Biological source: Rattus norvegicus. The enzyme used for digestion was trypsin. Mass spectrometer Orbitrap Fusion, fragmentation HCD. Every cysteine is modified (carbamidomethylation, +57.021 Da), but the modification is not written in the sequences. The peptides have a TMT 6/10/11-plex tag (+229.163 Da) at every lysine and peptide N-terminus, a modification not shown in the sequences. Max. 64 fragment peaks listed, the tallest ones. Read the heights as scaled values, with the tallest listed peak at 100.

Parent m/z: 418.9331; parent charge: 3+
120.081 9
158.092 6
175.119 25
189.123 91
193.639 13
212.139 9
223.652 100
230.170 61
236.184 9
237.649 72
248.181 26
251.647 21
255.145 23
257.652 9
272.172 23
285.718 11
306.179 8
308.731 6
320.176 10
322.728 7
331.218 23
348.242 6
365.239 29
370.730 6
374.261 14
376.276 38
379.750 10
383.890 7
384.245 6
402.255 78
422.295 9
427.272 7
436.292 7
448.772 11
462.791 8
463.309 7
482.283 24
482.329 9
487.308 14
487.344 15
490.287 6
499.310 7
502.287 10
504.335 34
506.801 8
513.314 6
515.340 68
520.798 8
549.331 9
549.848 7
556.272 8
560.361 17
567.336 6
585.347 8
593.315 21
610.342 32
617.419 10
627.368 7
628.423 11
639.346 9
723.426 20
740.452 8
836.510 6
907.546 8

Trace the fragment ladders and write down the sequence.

From precursor m/z 418.9331 and charge 3+, the neutral mass comes to 1253.777 Da.

y ladder (C-terminus first), start = water + proton (19.018):
y1 175.119: +156.101 = R
y2 272.172: +97.053 = P
y4 499.310: +227.138 = possibly A + R, or L/I + N, or Q + V
y5 627.368: +128.058 = Q
y6 740.452: +113.084 = L/I
Last y ion to whole peptide (MH+): 514.33 = an unresolved gap

Reading from the N-terminal end, the b series starts at a proton (1.007):
b1 331.218: +330.211 = T with the terminal +229.16
b2 402.255: +71.037 = A
b3 515.340: +113.085 = L/I
b4 628.423: +113.083 = L/I

From these steps alone: TALLQ[227.138]PR. I and L are not distinguished.

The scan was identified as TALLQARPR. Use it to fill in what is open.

Gap 227.138 -> AR (227.138)
Its calculated mass is 1253.777 Da, and the precursor gives 1253.777.

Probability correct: 0.99
Fragment ions: 175.119 -> y1 +R; 272.172 -> y2 +P; 499.310 -> y4 +AR; 627.368 -> y5 +Q; 740.452 -> y6 +L; 370.730 -> y6^2+; 427.272 -> y7^2+ +L; 462.791 -> y8^2+ +A; 331.218 -> b1 +T; 402.255 -> b2 +A; 515.340 -> b3 +L; 628.423 -> b4 +L; 158.092 -> y1-NH3; 255.145 -> y2-NH3; 482.283 -> y4-NH3; 610.342 -> y5-NH3; 723.426 -> y6-NH3; 836.510 -> y7-NH3; 907.546 -> y8-NH3; 384.245 -> b2-H2O; 374.261 -> a2; 487.344 -> a3; 230.170 -> cleaved tag